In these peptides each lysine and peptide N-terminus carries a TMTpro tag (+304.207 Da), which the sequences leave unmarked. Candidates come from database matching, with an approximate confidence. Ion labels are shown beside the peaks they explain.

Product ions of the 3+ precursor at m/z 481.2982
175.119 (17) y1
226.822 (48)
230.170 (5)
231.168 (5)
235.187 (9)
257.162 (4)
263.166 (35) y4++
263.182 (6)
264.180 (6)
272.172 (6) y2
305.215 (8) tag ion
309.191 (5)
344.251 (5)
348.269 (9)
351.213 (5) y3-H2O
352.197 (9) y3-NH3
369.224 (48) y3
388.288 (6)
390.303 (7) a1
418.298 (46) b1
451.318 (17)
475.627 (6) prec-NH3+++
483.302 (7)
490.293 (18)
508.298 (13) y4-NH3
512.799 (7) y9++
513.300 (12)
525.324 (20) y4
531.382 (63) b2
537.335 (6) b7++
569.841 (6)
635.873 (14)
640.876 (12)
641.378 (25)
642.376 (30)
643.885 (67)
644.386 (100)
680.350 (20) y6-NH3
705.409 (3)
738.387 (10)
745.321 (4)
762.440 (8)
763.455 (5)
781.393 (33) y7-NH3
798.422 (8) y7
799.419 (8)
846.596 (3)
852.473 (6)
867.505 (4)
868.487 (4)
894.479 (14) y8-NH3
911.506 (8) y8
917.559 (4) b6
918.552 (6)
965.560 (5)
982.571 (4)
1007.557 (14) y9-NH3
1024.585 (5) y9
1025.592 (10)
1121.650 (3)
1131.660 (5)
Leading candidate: LLITGDRPPR [0.99]
Modified residues: only the fixed ones; Molecular formula: C58[13C]7H113N17[15N]2O17; Calculated mass: 1440.8737 Da; Mass error: -0.7 ppm; Intensity explained: 44%; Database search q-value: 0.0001; Residues the ladder does not order: T4-D6

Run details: For digestion, trypsin was used. Instrument = Orbitrap Fusion Lumos.